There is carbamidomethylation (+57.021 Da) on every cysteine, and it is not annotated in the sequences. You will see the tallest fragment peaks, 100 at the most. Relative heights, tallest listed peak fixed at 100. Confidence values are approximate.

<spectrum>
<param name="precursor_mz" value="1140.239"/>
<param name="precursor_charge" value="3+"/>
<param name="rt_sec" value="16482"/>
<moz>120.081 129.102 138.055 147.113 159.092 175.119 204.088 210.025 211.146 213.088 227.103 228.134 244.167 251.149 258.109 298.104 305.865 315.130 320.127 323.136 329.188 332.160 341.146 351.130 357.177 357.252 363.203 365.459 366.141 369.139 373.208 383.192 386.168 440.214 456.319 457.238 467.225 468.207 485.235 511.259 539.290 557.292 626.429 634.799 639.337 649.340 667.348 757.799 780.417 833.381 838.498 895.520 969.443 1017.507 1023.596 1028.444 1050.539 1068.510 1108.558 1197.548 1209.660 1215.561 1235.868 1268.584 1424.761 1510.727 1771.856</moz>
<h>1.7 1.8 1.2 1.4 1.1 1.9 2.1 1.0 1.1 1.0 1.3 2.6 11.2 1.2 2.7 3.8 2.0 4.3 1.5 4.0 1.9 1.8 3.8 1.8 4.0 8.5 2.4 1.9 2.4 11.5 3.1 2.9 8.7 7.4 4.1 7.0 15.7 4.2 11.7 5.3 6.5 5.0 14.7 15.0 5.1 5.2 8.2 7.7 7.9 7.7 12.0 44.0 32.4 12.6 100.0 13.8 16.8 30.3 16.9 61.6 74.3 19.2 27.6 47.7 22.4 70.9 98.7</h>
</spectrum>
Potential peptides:
1) QGEAVPGVERDWEVEALESQWGAGPDGLVLPK (good, 90%)
Mods: none | Explained intensity: 40% | Taxon: Toxoplasma gondii | Neutral mass: 3417.695 Da | Order taken from the database: Q1-E3, P6-E18, S19-Q20, G22-A23, P25-D26, G27-L28
Fragment annotation:
147.113	y1
244.167	y2
357.252	y3
456.319	y4
626.429	y6
838.498	y8
895.520	y9
1023.596	y11
1209.660	y12
1424.761	y14
315.130	b3
386.168	b4
485.235	b5
129.102	y1-H2O
298.104	b3-NH3
369.139	b4-NH3
467.225	b5-H2O
468.207	b5-NH3
457.238	a5
258.109	int GEA
341.146	int AGPD
357.177	int GEAV
383.192	int PGVE
159.092	W immonium

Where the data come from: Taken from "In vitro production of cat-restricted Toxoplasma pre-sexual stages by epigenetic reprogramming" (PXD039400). The study covers Homo sapiens and Toxoplasma gondii RH. The sample: strain: RH AP2XII-1 mAID / AP2XI-2 mAID; material: infected human foreskin fibroblast cells; genotype: AP2XII-1 and AP2XI-2 conditional double knockdown (auxin-inducible degron); treatment: indole-3-acetic acid (AP2 depletion); time: 48 h; medium: DMEM with 10% fetal bovine serum. Proteins were subjected to digestion with trypsin. Instrument used: Q Exactive HF.